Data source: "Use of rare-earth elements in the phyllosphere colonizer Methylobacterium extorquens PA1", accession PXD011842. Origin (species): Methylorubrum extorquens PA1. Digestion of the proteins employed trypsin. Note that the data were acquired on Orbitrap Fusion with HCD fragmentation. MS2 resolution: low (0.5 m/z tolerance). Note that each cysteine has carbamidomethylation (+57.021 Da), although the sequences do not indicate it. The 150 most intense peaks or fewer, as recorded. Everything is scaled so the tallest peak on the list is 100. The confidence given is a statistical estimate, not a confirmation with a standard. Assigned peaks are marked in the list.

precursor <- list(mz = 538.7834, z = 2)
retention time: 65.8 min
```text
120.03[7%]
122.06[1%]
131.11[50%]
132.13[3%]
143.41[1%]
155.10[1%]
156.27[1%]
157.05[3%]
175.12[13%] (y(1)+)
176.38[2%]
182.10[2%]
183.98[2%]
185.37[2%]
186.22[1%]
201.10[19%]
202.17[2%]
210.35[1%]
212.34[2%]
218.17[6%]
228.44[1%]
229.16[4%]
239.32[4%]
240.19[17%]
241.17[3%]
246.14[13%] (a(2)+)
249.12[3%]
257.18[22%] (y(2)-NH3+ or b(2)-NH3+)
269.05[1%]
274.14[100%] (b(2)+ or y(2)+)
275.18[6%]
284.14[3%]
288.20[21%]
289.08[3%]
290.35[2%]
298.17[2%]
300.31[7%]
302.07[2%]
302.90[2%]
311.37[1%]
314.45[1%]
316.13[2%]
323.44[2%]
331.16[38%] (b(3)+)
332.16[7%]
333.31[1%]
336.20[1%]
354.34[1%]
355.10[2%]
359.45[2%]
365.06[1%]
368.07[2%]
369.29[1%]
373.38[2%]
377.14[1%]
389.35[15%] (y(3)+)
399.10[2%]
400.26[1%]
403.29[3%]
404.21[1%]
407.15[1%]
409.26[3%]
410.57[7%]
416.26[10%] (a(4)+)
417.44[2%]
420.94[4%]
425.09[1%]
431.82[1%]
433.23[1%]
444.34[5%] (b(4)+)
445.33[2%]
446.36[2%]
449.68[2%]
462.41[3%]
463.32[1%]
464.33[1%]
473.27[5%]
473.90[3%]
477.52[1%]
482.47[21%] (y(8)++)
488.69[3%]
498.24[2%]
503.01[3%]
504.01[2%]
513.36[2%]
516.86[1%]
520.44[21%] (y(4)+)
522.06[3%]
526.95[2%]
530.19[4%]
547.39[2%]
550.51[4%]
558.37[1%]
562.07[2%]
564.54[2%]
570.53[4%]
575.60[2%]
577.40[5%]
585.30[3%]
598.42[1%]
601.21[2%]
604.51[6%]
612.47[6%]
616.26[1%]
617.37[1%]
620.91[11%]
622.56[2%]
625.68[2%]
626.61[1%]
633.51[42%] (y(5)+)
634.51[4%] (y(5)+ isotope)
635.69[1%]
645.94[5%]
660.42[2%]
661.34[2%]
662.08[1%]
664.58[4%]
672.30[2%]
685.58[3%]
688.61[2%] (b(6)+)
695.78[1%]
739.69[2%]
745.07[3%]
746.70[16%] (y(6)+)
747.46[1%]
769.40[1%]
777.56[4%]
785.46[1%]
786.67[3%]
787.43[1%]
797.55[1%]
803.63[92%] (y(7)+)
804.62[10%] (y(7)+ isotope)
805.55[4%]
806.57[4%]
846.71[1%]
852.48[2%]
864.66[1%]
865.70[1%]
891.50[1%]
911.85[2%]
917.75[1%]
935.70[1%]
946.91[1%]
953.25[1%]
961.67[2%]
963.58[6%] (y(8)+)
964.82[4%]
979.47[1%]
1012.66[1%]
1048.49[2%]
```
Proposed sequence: LCGLLMDVR
Assignment confidence: 0.99
Chemical formula: C45H81N13O13S2
Precursor mass error: +0.4 ppm
Share of listed intensity explained: 51%
Cleavages seen: 7 of 8
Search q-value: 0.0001
Species: Methylorubrum extorquens
Precursor neutral mass: 1075.552 Da
Order taken from the database: D7-V8